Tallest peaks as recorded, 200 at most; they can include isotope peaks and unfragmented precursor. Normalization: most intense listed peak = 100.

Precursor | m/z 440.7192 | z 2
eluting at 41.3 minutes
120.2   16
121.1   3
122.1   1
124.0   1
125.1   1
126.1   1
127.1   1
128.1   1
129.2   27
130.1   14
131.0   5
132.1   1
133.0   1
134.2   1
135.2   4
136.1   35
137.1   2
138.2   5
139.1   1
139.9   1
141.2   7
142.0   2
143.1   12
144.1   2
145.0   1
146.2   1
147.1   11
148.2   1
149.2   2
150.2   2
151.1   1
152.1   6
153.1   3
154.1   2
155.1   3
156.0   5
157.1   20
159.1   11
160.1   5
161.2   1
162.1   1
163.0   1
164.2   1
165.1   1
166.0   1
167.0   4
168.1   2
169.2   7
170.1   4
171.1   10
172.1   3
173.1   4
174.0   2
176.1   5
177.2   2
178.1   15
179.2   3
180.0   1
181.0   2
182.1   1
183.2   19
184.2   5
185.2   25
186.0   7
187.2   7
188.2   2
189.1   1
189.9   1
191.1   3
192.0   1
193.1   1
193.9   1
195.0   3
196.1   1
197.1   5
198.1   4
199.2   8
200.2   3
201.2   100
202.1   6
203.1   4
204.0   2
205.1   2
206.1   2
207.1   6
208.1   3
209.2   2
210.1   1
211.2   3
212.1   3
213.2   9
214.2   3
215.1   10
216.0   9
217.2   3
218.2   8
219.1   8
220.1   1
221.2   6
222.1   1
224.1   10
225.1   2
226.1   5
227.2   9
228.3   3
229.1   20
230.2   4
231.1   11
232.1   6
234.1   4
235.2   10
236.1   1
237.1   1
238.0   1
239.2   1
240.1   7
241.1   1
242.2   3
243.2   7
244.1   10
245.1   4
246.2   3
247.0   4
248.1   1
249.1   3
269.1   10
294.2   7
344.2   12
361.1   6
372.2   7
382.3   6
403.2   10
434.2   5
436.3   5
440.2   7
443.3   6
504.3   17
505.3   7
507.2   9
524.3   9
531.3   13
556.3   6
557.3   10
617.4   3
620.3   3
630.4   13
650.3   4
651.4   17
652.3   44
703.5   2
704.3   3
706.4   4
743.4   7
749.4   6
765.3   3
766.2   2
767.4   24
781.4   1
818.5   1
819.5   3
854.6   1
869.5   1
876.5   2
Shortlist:
1) LDGAYWR	90%
Modified residues: none | Chemical formula: C41H57N11O11 | Mass error: -0.1 ppm | Explained intensity: 31% | Bond coverage: 5 of 6 | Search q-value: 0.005 | Order taken from the database: G3-A4
Annotated peaks: 201.2 (a2) | 652.3 (y5) | 136.1 (Imm-Y) | 767.4 (y6) | 157.1 (y1-H2O) | 229.1 (b2) | 344.2 (y2-NH3) | 159.1 (Imm-W) | 524.3 (y3) | 507.2 (y3-NH3) | 361.1 (y2) | 749.4 (y6-H2O) | 706.4 (b6) | 211.2 (b2-H2O)

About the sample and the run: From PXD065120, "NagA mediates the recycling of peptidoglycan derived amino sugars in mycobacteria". Organism: Mycolicibacterium smegmatis. Cleaved with trypsin. Measurements were performed with Orbitrap Fusion as the instrument. Low-resolution MS/MS; allow 0.5 m/z on fragment masses.